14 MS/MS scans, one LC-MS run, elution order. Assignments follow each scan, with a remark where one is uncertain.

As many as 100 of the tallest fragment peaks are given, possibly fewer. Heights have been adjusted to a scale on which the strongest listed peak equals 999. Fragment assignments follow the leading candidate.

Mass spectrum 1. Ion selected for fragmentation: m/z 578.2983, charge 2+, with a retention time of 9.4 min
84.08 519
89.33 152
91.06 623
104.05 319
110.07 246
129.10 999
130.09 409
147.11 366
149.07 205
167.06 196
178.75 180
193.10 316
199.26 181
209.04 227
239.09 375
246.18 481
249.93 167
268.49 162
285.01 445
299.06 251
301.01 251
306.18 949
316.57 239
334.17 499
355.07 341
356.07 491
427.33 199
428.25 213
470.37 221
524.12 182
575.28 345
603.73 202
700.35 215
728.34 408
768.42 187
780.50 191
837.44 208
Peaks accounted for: 84.08 [imm K-17], 104.05 [imm M], 129.10 [y1-18], 130.09 [y1-17], 147.11 [y1], 428.25 [y4], 700.35 [a6], 728.34 [b6]
Best hit: MQQRPSPPSK - possible

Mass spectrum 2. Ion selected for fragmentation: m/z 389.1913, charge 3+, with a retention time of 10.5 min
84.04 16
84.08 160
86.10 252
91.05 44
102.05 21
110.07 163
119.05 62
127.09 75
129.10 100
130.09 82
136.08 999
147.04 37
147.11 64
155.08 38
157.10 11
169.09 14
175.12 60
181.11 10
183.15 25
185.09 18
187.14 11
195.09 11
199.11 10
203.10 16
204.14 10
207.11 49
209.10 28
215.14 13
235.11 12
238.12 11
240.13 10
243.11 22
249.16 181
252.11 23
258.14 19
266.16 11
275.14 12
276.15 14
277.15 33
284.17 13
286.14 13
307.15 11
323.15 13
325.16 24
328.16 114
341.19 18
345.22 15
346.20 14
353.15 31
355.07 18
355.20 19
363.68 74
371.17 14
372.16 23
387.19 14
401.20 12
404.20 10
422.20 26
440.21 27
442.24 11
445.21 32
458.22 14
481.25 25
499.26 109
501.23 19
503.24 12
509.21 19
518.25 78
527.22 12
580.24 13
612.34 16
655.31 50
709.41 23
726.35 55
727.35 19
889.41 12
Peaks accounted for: 84.04 [imm E-18], 84.08 [imm K-17], 86.10 [imm L/I], 102.05 [imm E], 110.07 [imm H], 129.10 [y1-18], 130.09 [y1-17], 136.08 [imm Y], 147.11 [y1], 181.11 [int AH-28], 207.11 [int YA-28], 209.10 [int AH], 235.11 [int YA], 243.11 [int NQ], 249.16 [a2], 252.11 [int HN], 258.14 [y2-18], 276.15 [y2], 277.15 [b2], 323.15 [int AHN], 328.16 [y5(2+)], 363.68 [y6(2+)], 387.19 [y3-17], 422.20 [b3-18], 440.21 [b3], 445.21 [y7(2+)], 501.23 [y4-17], 509.21 [int HNQE], 518.25 [y4], 655.31 [y5], 726.35 [y6], 889.41 [y7]
Best hit: YLYAHNQEK - confident
Probably co-isolated: GPTTTPIGTGHK [z=3] - 155.08 [b2], 284.17 [y2], 341.19 [y3], 442.24 [y4], 458.22 [b5], 499.26 [y5], 612.34 [y6]

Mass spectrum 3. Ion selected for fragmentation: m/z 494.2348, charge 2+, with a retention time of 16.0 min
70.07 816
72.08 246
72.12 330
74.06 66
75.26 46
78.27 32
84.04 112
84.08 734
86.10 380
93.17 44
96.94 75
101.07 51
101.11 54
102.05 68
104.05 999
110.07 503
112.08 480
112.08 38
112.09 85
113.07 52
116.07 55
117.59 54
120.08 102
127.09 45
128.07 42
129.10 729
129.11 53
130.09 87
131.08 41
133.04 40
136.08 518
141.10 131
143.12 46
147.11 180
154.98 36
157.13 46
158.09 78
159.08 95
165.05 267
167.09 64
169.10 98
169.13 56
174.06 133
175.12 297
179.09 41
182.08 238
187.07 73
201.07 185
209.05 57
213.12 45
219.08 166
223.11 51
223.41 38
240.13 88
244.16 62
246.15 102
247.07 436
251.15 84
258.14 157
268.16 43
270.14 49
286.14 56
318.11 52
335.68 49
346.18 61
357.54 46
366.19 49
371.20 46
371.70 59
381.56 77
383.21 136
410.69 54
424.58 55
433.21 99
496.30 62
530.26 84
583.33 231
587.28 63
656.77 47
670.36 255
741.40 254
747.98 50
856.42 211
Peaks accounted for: 86.10 [imm L/I], 104.05 [imm M], 110.07 [imm H], 112.09 [imm R-17], 129.11 [imm R], 158.09 [y1-17], 175.12 [y1], 219.08 [a2], 246.15 [y2], 247.07 [b2], 318.11 [b3], 335.68 [y6(2+)], 366.19 [y3-17], 371.20 [y7(2+)], 383.21 [y3], 496.30 [y4], 583.33 [y5], 670.36 [y6], 741.40 [y7], 856.42 [y8]
Best hit: MDASSLHAR - confident

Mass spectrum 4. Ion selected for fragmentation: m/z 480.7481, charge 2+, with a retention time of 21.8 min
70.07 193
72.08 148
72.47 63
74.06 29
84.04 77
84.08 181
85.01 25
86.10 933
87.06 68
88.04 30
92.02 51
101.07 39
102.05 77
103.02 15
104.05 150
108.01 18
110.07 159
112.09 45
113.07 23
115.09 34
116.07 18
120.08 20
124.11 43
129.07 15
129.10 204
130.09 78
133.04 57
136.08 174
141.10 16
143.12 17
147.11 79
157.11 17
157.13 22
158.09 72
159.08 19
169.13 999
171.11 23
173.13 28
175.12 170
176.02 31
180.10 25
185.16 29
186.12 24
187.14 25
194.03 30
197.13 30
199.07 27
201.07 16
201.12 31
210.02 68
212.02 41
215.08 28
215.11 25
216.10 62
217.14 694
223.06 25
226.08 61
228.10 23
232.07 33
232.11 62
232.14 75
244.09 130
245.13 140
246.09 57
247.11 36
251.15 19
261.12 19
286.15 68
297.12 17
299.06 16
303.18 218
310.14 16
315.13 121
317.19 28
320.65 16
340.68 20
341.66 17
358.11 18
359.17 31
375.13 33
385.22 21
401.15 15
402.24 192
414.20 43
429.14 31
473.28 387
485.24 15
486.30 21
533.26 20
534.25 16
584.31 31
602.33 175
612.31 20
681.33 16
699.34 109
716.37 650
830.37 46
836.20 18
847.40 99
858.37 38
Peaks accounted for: 72.08 [imm V], 84.04 [imm E-18], 86.10 [imm L/I], 87.06 [imm N], 101.07 [int AG-28], 102.05 [imm E], 104.05 [imm M], 112.09 [imm R-17], 129.07 [int AG], 143.12 [int AV-28], 157.11 [y1-18], 158.09 [y1-17], 171.11 [int AV], 175.12 [y1], 215.11 [y2-17], 216.10 [int NE-28], 217.14 [a2], 226.08 [int NE-18], 232.14 [y2], 244.09 [int NE], 245.13 [b2], 246.09 [int MN], 286.15 [y3-17], 297.12 [int NEA-18], 303.18 [y3], 315.13 [int NEA], 359.17 [b3], 385.22 [y4-17], 402.24 [y4], 414.20 [int NEAV], 473.28 [y5], 584.31 [y6-18], 602.33 [y6], 699.34 [y7-17], 716.37 [y7], 830.37 [y8-17], 847.40 [y8]
Best hit: LMNEAVAGR - confident

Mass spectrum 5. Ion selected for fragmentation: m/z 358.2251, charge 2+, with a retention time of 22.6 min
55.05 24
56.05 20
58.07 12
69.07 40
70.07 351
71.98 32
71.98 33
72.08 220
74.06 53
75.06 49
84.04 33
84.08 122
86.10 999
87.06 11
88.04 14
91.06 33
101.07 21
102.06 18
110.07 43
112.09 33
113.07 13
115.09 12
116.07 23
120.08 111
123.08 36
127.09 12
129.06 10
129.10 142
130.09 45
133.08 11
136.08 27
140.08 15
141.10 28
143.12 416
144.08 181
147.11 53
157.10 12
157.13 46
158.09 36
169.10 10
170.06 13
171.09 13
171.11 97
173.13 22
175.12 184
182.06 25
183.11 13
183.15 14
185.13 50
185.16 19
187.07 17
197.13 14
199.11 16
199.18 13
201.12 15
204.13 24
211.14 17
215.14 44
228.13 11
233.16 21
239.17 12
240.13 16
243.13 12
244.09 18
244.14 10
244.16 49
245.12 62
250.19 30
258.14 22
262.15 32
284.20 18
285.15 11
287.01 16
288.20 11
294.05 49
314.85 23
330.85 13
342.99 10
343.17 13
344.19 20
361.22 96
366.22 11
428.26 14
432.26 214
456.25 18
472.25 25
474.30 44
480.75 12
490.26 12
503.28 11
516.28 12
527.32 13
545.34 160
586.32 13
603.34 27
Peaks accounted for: 72.08 [imm V], 86.10 [imm L/I], 112.09 [imm R-17], 143.12 [a2], 157.13 [int IA-28], 158.09 [y1-17], 171.11 [b2], 175.12 [y1], 185.13 [int IA], 240.13 [int AVS-18], 244.14 [y2-18], 245.12 [y2-17], 258.14 [int AVS], 262.15 [y2], 284.20 [b3], 344.19 [y3-17], 361.22 [y3], 432.26 [y4], 527.32 [y5-18], 545.34 [y5]
Best hit: GIIAVSR - probable

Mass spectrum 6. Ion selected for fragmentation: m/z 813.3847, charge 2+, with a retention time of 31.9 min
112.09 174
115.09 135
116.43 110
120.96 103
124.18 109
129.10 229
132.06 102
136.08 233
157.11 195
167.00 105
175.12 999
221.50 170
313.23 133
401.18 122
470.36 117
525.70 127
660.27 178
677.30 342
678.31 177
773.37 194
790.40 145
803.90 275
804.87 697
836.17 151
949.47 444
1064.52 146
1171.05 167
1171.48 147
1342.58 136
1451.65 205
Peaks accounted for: 112.09 [imm R-17], 136.08 [imm Y], 157.11 [y1-18], 175.12 [y1], 401.18 [y4-17], 660.27 [b5-17], 677.30 [b5], 804.87 [precursor-17(2+)], 949.47 [y9], 1451.65 [b13]
Best hit: RQYNDLYGPTAGDR - possible

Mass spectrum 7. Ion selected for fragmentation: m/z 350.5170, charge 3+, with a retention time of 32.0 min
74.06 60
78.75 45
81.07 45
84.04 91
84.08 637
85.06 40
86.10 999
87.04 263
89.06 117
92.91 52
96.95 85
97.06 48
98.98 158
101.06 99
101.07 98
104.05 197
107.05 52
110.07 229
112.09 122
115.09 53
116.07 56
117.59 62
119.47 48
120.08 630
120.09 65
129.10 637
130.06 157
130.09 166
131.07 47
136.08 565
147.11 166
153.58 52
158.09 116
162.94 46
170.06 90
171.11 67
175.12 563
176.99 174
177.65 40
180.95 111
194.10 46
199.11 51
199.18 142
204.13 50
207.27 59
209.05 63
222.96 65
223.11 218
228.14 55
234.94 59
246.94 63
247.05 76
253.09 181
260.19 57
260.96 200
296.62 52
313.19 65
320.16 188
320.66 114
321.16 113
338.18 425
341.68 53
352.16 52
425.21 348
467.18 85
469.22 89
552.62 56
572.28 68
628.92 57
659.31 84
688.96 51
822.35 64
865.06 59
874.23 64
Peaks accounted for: 84.08 [imm K-17], 112.09 [imm R-17], 120.08 [imm F], 136.08 [imm Y], 158.09 [y1-17], 175.12 [y1], 321.16 [y2-17], 338.18 [y2], 425.21 [y3], 572.28 [y4], 659.31 [y5]
Best hit: VKYSFSYR - confident

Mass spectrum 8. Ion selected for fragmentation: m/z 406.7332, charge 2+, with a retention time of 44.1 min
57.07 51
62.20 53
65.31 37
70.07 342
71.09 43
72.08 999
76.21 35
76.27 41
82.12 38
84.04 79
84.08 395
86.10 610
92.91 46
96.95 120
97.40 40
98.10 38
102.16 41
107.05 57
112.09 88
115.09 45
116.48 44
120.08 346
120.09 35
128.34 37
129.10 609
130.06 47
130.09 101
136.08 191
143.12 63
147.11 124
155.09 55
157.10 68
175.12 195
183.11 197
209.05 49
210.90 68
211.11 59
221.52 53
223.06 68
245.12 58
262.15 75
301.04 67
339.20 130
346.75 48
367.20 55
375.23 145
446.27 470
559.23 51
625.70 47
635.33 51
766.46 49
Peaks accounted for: 72.08 [imm V], 84.04 [a1], 86.10 [imm L/I], 112.09 [imm R-17], 129.10 [int VG-28], 157.10 [int VG], 175.12 [y1], 183.11 [a2], 211.11 [b2], 245.12 [y2-17], 262.15 [y2], 339.20 [a4], 367.20 [b4], 375.23 [y3], 446.27 [y4]
Best hit: [-17.0265]-QVGVALSR - confident

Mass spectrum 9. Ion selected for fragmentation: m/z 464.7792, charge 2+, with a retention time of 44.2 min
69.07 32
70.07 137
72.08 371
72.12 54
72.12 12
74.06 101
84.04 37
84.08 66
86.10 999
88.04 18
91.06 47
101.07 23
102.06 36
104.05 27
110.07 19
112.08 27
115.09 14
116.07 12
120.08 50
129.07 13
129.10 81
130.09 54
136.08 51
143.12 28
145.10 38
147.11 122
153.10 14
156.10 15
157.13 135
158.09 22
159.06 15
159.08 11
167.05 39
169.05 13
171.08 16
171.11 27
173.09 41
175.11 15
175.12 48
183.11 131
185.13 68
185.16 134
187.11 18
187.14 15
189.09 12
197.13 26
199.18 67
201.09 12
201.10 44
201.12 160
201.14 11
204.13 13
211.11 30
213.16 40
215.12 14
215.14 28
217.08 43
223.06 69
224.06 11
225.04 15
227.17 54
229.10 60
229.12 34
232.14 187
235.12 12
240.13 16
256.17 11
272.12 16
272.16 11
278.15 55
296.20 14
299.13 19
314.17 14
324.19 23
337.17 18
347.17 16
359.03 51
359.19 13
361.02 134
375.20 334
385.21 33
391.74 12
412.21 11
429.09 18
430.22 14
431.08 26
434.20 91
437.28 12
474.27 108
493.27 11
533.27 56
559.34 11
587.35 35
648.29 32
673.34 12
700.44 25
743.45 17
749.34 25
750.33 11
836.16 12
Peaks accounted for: 70.07 [imm P], 72.08 [imm V], 84.04 [imm E-18], 84.08 [imm K-17], 86.10 [imm L/I], 102.06 [a1], 104.05 [imm M], 129.10 [y1-18], 130.09 [y1-17], 147.11 [y1], 197.13 [int VP], 199.18 [int II-28], 201.10 [int PM-28], 201.12 [a2], 211.11 [b2-18], 227.17 [int II], 229.10 [int PM], 229.12 [b2], 278.15 [y2], 324.19 [b3-18], 375.20 [y3], 391.74 [y7-17(2+)], 437.28 [b4-18], 474.27 [y4], 587.35 [y5], 700.44 [y6]
Best hit: EVIIVPMK - confident
Probably co-isolated: LVTASGITDVSDGR [z=3] - 175.12 [y1], 213.16 [b2], 232.14 [y2], 347.17 [y3], 434.20 [y4], 533.27 [y5], 648.29 [y6], 749.34 [y7]

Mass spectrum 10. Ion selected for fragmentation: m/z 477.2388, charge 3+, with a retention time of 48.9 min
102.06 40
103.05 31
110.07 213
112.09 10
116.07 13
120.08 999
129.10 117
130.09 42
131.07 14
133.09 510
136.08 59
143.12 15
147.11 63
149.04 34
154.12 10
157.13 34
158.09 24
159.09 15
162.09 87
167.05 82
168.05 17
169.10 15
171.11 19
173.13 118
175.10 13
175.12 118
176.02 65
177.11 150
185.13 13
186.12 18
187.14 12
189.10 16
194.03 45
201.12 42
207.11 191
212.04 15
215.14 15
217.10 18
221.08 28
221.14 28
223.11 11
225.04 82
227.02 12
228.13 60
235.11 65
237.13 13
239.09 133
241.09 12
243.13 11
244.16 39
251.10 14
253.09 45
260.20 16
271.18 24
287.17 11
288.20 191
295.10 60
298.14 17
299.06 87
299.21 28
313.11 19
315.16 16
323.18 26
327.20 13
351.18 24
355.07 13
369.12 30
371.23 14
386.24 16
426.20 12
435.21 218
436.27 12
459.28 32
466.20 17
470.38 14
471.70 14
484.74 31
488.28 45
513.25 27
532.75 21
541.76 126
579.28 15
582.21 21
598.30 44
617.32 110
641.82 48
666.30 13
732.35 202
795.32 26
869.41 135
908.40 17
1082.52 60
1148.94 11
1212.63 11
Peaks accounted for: 102.06 [imm E], 110.07 [imm H], 112.09 [imm R-17], 120.08 [imm F], 143.12 [int LG-28], 158.09 [y1-17], 171.11 [int LG], 173.13 [int SL-28], 175.12 [y1], 201.12 [int SL], 207.11 [a2], 215.14 [int EL-28], 217.10 [b2-18], 228.13 [int LGG], 235.11 [b2], 237.13 [int VH], 243.13 [int EL], 253.09 [int HD], 271.18 [y2-17], 288.20 [y2], 315.16 [int SLGG], 327.20 [int LGGV], 351.18 [int GGVH], 426.20 [y7-18(2+)], 435.21 [y7(2+)], 484.74 [y8(2+)], 488.28 [y4], 532.75 [y10-18(2+)], 541.76 [y10(2+)], 598.30 [y11(2+)], 617.32 [y5], 641.82 [y12(2+)], 732.35 [y6], 869.41 [y7], 1082.52 [y10]
Best hit: FSLGGVHDEAELR - confident

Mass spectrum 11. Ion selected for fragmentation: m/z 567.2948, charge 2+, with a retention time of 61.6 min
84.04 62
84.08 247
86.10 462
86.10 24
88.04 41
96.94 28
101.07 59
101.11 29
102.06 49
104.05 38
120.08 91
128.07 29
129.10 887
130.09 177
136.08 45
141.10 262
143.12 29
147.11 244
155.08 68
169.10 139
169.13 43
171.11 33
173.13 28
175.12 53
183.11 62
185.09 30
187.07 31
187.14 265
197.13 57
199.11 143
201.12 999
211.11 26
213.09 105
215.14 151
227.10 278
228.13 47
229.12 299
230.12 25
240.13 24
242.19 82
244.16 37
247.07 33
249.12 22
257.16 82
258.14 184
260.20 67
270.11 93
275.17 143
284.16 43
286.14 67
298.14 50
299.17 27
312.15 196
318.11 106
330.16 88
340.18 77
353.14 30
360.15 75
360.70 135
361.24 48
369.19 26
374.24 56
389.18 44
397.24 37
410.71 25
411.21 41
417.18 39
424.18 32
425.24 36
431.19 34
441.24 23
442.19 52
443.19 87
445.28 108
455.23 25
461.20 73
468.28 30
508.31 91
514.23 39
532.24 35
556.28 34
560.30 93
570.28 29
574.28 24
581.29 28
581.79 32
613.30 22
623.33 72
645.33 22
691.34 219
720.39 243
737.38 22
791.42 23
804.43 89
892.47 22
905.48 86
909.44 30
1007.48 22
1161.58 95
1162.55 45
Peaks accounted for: 84.04 [imm Q-17], 84.08 [imm K-17], 86.10 [imm L/I], 88.04 [a1], 101.07 [imm Q], 101.11 [imm K], 104.05 [imm M], 129.10 [y1-18], 130.09 [y1-17], 147.11 [y1], 201.12 [a2], 211.11 [b2-18], 229.12 [b2], 257.16 [y2-18], 258.14 [y2-17], 275.17 [y2], 286.14 [int DAV], 299.17 [int AVQ], 312.15 [b3-18], 318.11 [int MDA], 330.16 [b3], 374.24 [y3], 417.18 [int MDAV], 425.24 [b4-18], 431.19 [int LMDA], 445.28 [y4], 461.20 [int TLMD], 556.28 [b5-18], 560.30 [y5], 574.28 [b5], 691.34 [y6], 804.43 [y7]
Best hit: DLTLMDAVQK - confident

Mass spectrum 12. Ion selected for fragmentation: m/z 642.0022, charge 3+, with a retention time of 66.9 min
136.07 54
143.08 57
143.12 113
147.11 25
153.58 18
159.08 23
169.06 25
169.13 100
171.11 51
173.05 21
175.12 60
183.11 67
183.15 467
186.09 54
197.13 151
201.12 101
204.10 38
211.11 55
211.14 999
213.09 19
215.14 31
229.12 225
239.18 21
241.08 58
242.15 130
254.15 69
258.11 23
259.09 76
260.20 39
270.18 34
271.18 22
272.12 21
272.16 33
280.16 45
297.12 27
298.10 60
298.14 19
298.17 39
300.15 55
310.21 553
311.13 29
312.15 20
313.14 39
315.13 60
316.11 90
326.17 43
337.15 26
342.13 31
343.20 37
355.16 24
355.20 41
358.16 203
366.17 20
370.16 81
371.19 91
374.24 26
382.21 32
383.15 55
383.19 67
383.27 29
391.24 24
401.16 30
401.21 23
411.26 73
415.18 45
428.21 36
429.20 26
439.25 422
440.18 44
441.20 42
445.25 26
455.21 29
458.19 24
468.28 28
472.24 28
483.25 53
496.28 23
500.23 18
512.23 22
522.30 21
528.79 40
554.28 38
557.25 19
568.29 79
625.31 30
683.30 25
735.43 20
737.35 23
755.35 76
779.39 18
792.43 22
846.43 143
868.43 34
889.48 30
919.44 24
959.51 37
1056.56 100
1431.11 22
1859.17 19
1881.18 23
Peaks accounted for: 147.11 [y1], 201.12 [a2], 211.11 [b2-18], 229.12 [b2], 260.20 [y2], 374.24 [y3], 383.15 [b4-18], 401.16 [b4], 528.79 [y10(2+)], 737.35 [b8-18], 755.35 [b8], 846.43 [y8], 868.43 [b9], 889.48 [y18-17(2+)], 959.51 [y9], 1056.56 [y10]
Best hit: EVGDPVTGIPIGNTEANLK - probable

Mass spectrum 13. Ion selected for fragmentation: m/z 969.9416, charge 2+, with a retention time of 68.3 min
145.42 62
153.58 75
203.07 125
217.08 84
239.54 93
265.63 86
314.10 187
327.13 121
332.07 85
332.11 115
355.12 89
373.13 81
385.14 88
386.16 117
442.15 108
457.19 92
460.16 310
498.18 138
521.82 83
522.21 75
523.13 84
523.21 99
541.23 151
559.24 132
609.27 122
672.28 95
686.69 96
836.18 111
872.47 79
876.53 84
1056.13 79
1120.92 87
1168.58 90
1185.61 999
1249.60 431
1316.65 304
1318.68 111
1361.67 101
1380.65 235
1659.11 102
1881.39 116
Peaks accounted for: 203.07 [b2], 314.10 [b3-18], 332.11 [b3], 385.14 [b4-18], 442.15 [b5-18], 460.16 [b5], 541.23 [b6-18], 559.24 [b6], 609.27 [y5], 1185.61 [y11-64], 1249.60 [y11], 1316.65 [y12-64], 1380.65 [y12]
Best hit: DSEAGVMPSETLLTEM[+15.9949]GR - probable

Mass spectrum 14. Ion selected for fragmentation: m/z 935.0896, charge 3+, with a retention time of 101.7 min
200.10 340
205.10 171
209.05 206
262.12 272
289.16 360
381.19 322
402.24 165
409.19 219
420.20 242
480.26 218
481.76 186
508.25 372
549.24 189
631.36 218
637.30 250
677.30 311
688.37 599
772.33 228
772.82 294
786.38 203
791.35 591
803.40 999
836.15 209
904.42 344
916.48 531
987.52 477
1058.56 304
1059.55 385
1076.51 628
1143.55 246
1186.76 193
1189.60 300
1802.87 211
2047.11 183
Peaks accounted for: 205.10 [b2], 262.12 [b3], 289.16 [y3], 381.19 [a4], 409.19 [b4], 420.20 [y4], 480.26 [a5], 508.25 [b5], 549.24 [y5], 637.30 [b6], 677.30 [y7], 791.35 [y8], 904.42 [y9], 1076.51 [y11], 1189.60 [y12]
Best hit: GFGFVEMSSDSEAQAAITALNGAEMGGR - probable

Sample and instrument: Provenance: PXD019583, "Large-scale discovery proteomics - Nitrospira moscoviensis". The biological source of the sample is Nitrospira moscoviensis. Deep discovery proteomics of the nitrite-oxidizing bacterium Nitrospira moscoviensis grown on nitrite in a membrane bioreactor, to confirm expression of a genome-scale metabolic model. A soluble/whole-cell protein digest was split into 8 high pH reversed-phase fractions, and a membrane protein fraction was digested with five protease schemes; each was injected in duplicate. Sample details: run type: fraction series; strain: M-1; genome: NZ_CP011801.1; material: cells; medium: NOB mineral salts medium with nitrite; setting: membrane bioreactor, steady state; extract: soluble protein fraction, high pH reversed-phase fractionated; fraction: high pH fraction 3. The digestion used trypsin. Spectra from Q Exactive.